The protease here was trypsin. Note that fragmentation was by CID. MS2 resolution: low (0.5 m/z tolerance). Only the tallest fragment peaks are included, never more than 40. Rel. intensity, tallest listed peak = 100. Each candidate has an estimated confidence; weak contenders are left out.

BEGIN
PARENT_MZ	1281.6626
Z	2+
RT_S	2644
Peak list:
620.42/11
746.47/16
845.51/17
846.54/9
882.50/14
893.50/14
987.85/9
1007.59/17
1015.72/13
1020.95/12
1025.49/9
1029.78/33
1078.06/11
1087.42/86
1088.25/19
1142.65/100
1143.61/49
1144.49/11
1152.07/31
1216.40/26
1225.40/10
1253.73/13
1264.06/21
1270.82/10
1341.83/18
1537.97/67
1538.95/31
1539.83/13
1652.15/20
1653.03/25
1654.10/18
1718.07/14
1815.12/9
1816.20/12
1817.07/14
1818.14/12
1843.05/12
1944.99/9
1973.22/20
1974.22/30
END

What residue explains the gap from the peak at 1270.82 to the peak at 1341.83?
The residue matching the gap of 71.01 is alanine (A), residue mass 71.04.

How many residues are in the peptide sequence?
The peptide has 23 residues.

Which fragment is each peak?
746.47 is y6, 845.51 is y7, 846.54 is y7 13C, 893.50 is b8-H2O, 1007.59 is b9-H2O, 1025.49 is b9, 1029.78 is b19^2, 1087.42 is y20^2 or b20^2, 1142.65 is y10, 1143.61 is y10 13C, 1152.07 is y21^2 or b21^2, 1216.40 is b22^2, 1253.73 is y11-NH3, 1270.82 is y11, 1341.83 is y12, 1537.97 is y14, 1538.95 is y14 13C, 1652.15 is y15, 1653.03 is y15 13C, 1718.07 is b16, 1815.12 is y16, 1816.20 is y16 13C, 1944.99 is b18, 1973.22 is y18

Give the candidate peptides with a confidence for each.
FIETVGTYNPVAKPAEVKIDEEL (99%)

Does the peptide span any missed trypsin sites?
No cut occurred after K18, so the count is 1.